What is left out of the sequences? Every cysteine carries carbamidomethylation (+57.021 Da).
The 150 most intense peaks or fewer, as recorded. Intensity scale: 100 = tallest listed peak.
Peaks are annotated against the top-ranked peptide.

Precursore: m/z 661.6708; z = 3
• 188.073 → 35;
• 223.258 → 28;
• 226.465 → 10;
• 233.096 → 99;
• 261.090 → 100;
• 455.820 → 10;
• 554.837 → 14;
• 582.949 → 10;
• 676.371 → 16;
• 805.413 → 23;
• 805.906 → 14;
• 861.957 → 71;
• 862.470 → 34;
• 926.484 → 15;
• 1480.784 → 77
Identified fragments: [(676.371, "y12++"), (1480.784, "y13+ +E"), (861.957, "y15++ +LE"), (926.484, "y16++ +E"), (261.090, "b2+ +ME"), (805.413, "b13++"), (233.096, "a2+")]
Likeliest peptide: MELEEEDTLRHLLAAGR [90%]
Mods: none
Elemental formula: C83H139N25O29S
Calculated monoisotopic mass: 1981.9891 Da
Mass error: +0.7 ppm
Backbone bonds with an ion: 5 of 16
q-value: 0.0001
From protein: Putative Inositol-1-monophosphatase (NVIE_025260, A0A060HTL3)
Organism: Nitrososphaera viennensis
Measured neutral mass: 1981.991 Da

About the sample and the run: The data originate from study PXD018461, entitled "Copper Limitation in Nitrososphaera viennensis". Species: Nitrososphaera viennensis EN76. The sample: strain: EN76; material: cells; treatment: copper limitation (TETA chelator); time: 13 days; extract: TRIzol protein extract. The sample was digested using trypsin. Data acquired on Q Exactive Plus. Note that fragments of known charge are reported as if singly charged.